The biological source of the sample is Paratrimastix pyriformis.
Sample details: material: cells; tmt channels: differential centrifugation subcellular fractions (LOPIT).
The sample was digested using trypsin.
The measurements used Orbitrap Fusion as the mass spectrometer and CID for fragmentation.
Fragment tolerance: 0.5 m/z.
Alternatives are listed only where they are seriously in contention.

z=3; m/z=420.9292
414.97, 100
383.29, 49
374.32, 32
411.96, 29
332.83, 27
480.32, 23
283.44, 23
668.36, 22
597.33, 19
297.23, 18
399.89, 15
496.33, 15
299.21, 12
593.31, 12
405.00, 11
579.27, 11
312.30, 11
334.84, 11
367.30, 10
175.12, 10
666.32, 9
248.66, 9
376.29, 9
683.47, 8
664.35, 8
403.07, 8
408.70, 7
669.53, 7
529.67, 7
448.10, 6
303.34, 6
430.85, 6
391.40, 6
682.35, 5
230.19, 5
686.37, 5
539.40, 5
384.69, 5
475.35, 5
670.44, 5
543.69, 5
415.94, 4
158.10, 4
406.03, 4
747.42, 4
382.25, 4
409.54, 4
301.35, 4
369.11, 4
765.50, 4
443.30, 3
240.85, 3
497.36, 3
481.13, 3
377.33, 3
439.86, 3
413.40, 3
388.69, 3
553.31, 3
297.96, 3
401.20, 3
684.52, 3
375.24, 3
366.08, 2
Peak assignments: y1 +R = 175.12; y2 +H = 312.30; y4 +IA = 496.33; y4++ = 248.66; y5 +T = 597.33; y6 +A = 668.36; y6++ = 334.84; y7++ +L = 391.40; b1 +(+229.16)-H = 367.30; b2 +L = 480.32; b3 +L = 593.31; b3++ = 297.23; b4 +A = 664.35; b4++ = 332.83; b5 +T = 765.50; b7++ +IA = 475.35; b5-H2O++ = 374.32; y5++ or y8+++ = 299.21; y3 or b5++ = 383.29; parent-H2O+++ = 414.97; b2 13C = 481.13; y4 13C = 497.36; y6 13C = 669.53
Top candidate: (+229.16)-HLLATIAHR [0.99]
Formula: C54[13C]4H98N17[15N]O13; Calculated monoisotopic mass: 1259.7665 Da; Mass error: -0.6 ppm; Explained intensity: 62%; Bond coverage: 7 of 8; Protein: 40S ribosomal protein S8 (PAPYR_8712, A0ABQ8UH82); Location: 148-156; Precursor neutral mass: 1259.766 Da